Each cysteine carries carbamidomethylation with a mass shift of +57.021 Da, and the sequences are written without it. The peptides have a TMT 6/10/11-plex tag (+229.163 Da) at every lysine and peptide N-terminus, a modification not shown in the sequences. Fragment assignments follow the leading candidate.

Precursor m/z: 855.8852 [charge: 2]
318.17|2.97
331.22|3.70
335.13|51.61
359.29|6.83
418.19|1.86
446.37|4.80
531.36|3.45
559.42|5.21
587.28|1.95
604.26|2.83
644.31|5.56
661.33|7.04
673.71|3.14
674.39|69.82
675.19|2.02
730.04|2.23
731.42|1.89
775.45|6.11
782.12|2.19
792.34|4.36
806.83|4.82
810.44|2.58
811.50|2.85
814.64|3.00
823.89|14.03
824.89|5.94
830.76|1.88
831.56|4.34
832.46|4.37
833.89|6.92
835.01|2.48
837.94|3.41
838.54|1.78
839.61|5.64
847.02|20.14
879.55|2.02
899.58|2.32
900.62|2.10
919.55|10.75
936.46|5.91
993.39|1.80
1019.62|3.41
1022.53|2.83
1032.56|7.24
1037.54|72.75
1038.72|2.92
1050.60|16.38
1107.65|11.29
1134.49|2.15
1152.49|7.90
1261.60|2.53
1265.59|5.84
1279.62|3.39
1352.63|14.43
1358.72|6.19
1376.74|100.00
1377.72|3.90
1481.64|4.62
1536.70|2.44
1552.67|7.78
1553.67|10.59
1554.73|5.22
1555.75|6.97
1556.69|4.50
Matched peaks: {"1376.74": "b12", "1037.54": "y10", "674.39": "b4", "335.13": "y2", "847.02": "precursor-H2O^2+", "1050.60": "b8", "1352.63": "y13", "1107.65": "b9", "919.55": "b7", "1152.49": "y11", "1032.56": "b8-H2O", "661.33": "y6", "359.29": "b1", "1358.72": "b12-H2O", "775.45": "b5", "936.46": "y9", "1265.59": "y12", "644.31": "y6-NH3", "559.42": "b3", "446.37": "b2", "832.46": "b6", "792.34": "y7", "1377.72": "b12 isotope", "331.22": "a1", "531.36": "a3", "318.17": "y2-NH3", "1038.72": "y10 isotope", "604.26": "y5", "1022.53": "a8", "1261.60": "b11", "1536.70": "b13", "1134.49": "y11-H2O", "879.55": "y8", "675.19": "b4 isotope", "587.28": "y5-NH3"}
Candidate peptides: {"ESLDTGSMGPGDCR": 0.99}
Precursor error: +0.4 ppm; Intensity explained: 80%; Cleavages seen: 12 of 13; Protein match: Protein KHNYN (KHNYN, O15037); Organism: Homo sapiens; Precursor neutral mass: 1709.756 Da; Order not shown by the fragments: P10-G11

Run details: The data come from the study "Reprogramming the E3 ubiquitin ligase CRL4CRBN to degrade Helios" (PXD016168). Organism: Homo sapiens. Conditions of this sample: run type: fraction series; strain: Jurkat; material: cells; health: T-cell acute lymphoblastic leukemia cell line; time: 4 hours; tmt channels: vehicle (DMSO) x3, ALV1 1 µM, ALV2 1 µM; fraction: 14. Proteins were subjected to digestion with trypsin. The peptide ions were fragmented by CID; the mass spectrometer was Orbitrap Fusion Lumos. The fragment scans are low resolution (about ±0.5 m/z).